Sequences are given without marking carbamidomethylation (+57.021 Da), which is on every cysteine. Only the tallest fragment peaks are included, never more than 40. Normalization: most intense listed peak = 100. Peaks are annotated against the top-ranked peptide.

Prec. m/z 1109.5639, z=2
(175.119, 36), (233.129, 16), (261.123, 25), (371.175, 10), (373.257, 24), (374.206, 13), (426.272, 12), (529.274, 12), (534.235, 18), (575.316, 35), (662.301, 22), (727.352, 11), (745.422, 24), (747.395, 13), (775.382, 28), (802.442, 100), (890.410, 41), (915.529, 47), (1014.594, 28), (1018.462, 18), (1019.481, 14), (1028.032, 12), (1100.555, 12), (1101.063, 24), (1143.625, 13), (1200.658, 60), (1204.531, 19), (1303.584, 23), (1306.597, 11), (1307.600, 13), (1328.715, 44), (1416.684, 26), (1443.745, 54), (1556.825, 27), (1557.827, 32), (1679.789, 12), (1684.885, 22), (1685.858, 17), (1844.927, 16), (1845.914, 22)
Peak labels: y1 +R (175.119) | y3 +VV (373.257) | y5 +SD (575.316) | y7 +GI (745.422) | y8 +G (802.442) | y9 +I (915.529) | y10 +V (1014.594) | y11 +E (1143.625) | y12 +G (1200.658) | y13 +Q (1328.715) | y14 +D (1443.745) | y15 +L (1556.825) | y16 +Q (1684.885) | y17 +C (1844.927) | y19++ +PL (1028.032) | b2 +YP (261.123) | b3 +L (374.206) | b4 +C (534.235) | b5 +Q (662.301) | b6 +L (775.382) | b7 +D (890.410) | b8 +Q (1018.462) | b10 +GE (1204.531) | b11 +V (1303.584) | b12 +I (1416.684) | a2 (233.129) | precursor-H2O++ (1100.555) | precursor-NH3++ (1101.063) | int(PLC) (371.175) | y15 M+1 (1557.827)
What it could be:
1. YPLCQLDQGEVIGGISDVVR (prob. 99%)
Share of listed intensity explained: 86% | Cleavages seen: 16 of 19 | Protein: DNA binding protein (pRL120715, Q1M3A2) | Protein positions: 133-152 | Organism: Rhizobium johnstonii | Observed mass: 2217.113 Da | Residues whose order the peaks leave open: G14-I15, S16-D17

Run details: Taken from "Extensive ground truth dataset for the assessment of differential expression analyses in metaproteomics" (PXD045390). Digestion protease: trypsin. The instrument was Orbitrap Exploris 480, and the fragmentation method was HCD.